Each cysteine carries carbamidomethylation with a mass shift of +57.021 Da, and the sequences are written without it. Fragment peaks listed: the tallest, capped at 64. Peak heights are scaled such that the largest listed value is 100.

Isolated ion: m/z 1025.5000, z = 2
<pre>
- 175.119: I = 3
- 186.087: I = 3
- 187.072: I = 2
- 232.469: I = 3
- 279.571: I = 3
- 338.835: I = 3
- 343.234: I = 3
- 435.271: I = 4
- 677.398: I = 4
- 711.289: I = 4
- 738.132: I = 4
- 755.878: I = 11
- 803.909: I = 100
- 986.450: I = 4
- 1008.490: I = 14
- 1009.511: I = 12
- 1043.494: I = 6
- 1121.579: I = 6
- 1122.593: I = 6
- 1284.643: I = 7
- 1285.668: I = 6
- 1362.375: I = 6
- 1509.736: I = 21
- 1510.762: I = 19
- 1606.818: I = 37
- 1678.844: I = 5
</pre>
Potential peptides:
- GQGEAPPQYLTDDLEFLR at M+1 - very likely, 90%
Share of listed intensity explained: 68%
From protein: Transforming acidic coiled-coil-containing protein 2 (TACC2, O95359)
Taxon: Homo sapiens
Order taken from the database: G1-Q2, G3-A5, P7-Q8, T11-D13, L14-E15, F16-L17
Annotation:
<pre>
- 175.119: I = 3 (y1+)
- 186.087: I = 3 (b2+)
- 187.072: I = 2 (int. GE)
- 232.469: I = 3 (?)
- 279.571: I = 3 (?)
- 338.835: I = 3 (?)
- 343.234: I = 3 (?)
- 435.271: I = 4 (y3+)
- 677.398: I = 4 (y5+)
- 711.289: I = 4 (?)
- 738.132: I = 4 (?)
- 755.878: I = 11 (?)
- 803.909: I = 100 (y13++)
- 986.450: I = 4 (?)
- 1008.490: I = 14 (y8+)
- 1009.511: I = 12 (?)
- 1043.494: I = 6 (?)
- 1121.579: I = 6 (y9+)
- 1122.593: I = 6 (?)
- 1284.643: I = 7 (y10+)
- 1285.668: I = 6 (?)
- 1362.375: I = 6 (?)
- 1509.736: I = 21 (y12+)
- 1510.762: I = 19 (?)
- 1606.818: I = 37 (y13+)
- 1678.844: I = 5 (?)
</pre>

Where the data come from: The biological source of the sample is Homo sapiens. Conditions of this sample: run type: fraction series; strain: MHCC97H; material: cells; health: hepatocellular carcinoma; method: Q Exactive, data-dependent LC-MS/MS; fraction: fraction 3. Precursors were fragmented using HCD.